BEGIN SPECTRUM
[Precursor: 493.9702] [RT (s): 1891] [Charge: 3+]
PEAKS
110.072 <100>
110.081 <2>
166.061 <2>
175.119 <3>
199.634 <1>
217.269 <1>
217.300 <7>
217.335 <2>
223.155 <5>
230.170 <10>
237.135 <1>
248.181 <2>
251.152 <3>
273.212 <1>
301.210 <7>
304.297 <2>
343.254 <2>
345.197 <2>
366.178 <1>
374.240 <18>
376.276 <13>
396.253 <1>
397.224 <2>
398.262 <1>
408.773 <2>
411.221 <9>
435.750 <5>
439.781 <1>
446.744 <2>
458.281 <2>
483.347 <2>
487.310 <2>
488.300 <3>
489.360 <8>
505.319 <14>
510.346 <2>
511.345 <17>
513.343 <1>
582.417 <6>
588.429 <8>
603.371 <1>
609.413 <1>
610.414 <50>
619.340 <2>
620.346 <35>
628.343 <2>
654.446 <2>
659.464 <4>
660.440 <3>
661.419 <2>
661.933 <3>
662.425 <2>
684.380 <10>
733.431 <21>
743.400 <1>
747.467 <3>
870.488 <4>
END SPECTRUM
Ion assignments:
ion	m/z
imm. H	110.072
internal HI-28	223.155
whole tag	230.170
internal VH	237.135
internal HI	251.152
a1	273.212
b1	301.210
internal HID	366.178
b5^2	374.240
y1	376.276
b2	398.262
y5^2	435.750
a3	483.347
y2-18	487.310
b7^2	488.300
y2	505.319
b3	511.345
a4	582.417
b4	610.414
y3	620.346
y4	733.431
b5	747.467
y5	870.488
Candidate sequences: {"[TMT6plex]-APIVHIDEK[TMT6plex]": "99%"}
Mass error: +1.7 ppm | Bonds covered: 8 of 8 | Source protein: Nuclear pore membrane glycoprotein 210 (Nup210, P11654) | Residues: 1329-1337 | Species: Rattus norvegicus | Stretches of unproven order: none

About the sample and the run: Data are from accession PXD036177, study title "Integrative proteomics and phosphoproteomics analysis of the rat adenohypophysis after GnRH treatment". Biological source: Rattus norvegicus. Sample details: material: adenohypophysis; multiplexed conditions: negative control and GnRH (gonadorelin) treated. The enzyme used for digestion was trypsin. Data were collected with HCD fragmentation on Q Exactive HF.